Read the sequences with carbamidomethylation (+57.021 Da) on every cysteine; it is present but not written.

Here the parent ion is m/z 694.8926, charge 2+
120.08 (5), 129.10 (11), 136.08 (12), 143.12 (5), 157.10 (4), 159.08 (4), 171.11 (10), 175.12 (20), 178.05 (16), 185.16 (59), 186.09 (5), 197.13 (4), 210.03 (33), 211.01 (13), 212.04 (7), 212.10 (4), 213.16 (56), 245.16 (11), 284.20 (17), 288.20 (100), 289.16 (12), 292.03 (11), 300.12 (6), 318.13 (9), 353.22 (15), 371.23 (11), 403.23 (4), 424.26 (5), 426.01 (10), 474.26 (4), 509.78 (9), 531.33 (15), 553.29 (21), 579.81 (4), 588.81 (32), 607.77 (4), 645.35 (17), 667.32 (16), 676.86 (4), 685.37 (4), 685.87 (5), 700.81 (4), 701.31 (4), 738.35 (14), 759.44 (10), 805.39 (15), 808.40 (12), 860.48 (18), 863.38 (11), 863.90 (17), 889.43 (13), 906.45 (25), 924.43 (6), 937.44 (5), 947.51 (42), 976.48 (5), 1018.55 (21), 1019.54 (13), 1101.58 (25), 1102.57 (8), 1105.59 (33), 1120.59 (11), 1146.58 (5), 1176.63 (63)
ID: VLASASTLDKDLR
Chance of being right: 0.99
Modifications: none
Monoisotopic mass: 1387.7671 Da
Precursor mass error: +2.6 ppm
Matched intensity: 61%
Backbone bonds with an ion: 11 of 12
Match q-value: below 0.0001
Protein: Large ribosomal subunit protein uL18 (rplR, Q9HWF1)
Protein positions: 48-60
Organism: Pseudomonas aeruginosa
Observed mass: 1387.771 Da
Matched peaks: {"288.20": "y2", "1176.63": "y11", "185.16": "a2", "213.16": "b2", "947.51": "y8", "1105.59": "y10", "588.81": "y11^2", "1101.58": "b11", "1018.55": "y9", "553.29": "y10^2", "175.12": "y1", "860.48": "y7", "645.35": "y12^2", "284.20": "b3", "353.22": "b4-H2O", "531.33": "y4", "371.23": "b4", "759.44": "y6", "509.78": "y9^2", "424.26": "b5-H2O", "403.23": "y3", "474.26": "y8^2", "159.08": "AS internal", "579.81": "y11-H2O^2"}

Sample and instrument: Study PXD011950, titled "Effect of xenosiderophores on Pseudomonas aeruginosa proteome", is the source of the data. This one is from Pseudomonas aeruginosa PAO1. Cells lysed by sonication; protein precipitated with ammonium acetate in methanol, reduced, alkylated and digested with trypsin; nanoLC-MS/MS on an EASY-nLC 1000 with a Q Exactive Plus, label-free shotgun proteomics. Conditions of this sample: strain: PAO1; material: cell lysate; medium: iron-starvation medium. Proteolytic enzyme: trypsin.